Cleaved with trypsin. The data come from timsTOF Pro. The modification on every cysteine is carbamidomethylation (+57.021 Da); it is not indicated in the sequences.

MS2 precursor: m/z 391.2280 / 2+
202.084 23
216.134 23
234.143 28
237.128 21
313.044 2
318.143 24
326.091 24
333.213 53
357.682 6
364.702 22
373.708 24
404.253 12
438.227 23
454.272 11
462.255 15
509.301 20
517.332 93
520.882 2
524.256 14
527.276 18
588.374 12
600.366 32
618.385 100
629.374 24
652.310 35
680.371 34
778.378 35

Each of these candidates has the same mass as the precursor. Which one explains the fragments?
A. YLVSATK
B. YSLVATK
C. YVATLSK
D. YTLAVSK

Best fit: D

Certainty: firm
Fragment annotation: y2-H2O (216.134); y2 (234.143); a2 (237.128); y3 (333.213); y4 (404.253); y5 (517.332); y6-H2O (600.366); y6 (618.385)